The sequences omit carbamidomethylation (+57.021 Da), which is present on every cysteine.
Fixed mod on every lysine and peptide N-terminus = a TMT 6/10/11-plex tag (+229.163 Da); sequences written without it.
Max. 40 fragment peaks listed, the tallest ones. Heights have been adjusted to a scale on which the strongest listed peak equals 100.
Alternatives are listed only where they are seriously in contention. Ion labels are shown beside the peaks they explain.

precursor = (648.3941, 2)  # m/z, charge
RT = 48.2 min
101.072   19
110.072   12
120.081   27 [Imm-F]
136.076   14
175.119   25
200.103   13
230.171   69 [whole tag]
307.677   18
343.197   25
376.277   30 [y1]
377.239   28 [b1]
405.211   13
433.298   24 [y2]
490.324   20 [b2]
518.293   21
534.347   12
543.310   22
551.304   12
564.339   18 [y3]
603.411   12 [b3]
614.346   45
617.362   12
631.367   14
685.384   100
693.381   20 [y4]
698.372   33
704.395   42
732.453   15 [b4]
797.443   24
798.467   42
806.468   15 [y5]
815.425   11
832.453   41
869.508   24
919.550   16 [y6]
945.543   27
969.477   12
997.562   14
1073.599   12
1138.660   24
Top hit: FLLEMGK (confidence 99%)
Mods: only the fixed ones
Formula: C55[13C]8H104N10[15N]2O14S
Intensity explained: 30%
Bond coverage: 6 of 6
Organism: Rattus norvegicus
Observed mass: 1294.774 Da
Order taken from the database: none

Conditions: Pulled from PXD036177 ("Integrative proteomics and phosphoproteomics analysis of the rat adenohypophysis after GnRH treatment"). The sample was prepared from Rattus norvegicus. The study asks how gonadotropin-releasing hormone (GnRH) stimulation changes protein abundance and protein phosphorylation in the rat adenohypophysis, in relation to FSH synthesis and secretion. Male rats received a GnRH analog (gonadorelin) or served as negative controls, three pooled replicates per group. Samples were TMT-labelled, combined, fractionated by high-pH HPLC and analysed for the proteome and an IMAC-enriched phosphoproteome. Experimental condition: material: adenohypophysis; multiplexed conditions: negative control and GnRH (gonadorelin) treated. Enzyme: trypsin. Run on Q Exactive HF, fragmented with HCD.